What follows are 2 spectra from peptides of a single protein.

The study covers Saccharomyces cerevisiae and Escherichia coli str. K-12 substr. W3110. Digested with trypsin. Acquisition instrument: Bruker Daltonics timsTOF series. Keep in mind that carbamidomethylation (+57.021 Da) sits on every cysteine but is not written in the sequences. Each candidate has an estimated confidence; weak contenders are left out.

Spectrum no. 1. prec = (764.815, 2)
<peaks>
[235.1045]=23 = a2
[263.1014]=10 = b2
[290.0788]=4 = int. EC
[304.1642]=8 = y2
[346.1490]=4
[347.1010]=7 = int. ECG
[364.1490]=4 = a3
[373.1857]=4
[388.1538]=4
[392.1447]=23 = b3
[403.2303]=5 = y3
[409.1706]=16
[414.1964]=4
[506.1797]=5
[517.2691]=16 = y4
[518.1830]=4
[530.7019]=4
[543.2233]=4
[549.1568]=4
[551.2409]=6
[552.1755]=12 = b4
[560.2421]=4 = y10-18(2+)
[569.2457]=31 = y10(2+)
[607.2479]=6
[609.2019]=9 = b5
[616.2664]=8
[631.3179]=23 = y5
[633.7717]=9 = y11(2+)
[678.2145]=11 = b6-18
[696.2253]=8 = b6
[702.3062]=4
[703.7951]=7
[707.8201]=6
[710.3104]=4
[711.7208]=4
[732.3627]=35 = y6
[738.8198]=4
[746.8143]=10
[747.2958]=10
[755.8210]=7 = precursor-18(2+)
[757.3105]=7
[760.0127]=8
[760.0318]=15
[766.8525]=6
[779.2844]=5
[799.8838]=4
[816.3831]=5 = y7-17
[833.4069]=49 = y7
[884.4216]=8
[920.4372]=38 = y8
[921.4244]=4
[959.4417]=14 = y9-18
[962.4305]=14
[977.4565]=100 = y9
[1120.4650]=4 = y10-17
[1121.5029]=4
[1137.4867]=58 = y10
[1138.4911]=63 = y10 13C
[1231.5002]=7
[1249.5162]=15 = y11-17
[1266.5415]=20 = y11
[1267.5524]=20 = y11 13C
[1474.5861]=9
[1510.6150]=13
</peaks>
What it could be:
1) DFECGSTTNNVER - 99%

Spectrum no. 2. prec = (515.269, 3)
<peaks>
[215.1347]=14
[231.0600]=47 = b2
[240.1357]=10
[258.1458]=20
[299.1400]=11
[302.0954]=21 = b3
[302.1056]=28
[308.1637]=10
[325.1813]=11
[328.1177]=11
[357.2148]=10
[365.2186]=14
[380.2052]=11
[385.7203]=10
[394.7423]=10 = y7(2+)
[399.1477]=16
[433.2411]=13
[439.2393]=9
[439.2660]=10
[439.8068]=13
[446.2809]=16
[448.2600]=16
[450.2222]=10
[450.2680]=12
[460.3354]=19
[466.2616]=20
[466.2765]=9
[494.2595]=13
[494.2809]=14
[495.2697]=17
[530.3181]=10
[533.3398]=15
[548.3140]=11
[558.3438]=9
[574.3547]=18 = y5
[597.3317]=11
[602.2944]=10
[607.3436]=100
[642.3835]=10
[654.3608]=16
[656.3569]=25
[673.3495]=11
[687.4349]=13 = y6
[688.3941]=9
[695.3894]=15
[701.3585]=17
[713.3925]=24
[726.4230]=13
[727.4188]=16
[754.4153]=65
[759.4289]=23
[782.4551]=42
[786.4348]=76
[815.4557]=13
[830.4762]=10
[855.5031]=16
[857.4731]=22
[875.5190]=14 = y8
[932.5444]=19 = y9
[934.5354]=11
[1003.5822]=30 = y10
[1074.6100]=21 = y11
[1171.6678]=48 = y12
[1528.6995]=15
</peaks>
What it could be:
1) DDAAPAAGSTLDKIAK - 99%

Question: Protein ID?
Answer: Glutamate/aspartate import solute-binding protein (gltI, P37902, Escherichia coli).

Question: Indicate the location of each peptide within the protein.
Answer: DDAAPAAGSTLDKIAK (23-38), DFECGSTTNNVER (108-120).

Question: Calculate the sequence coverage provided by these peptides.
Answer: They cover 29 of 302 residues (10%).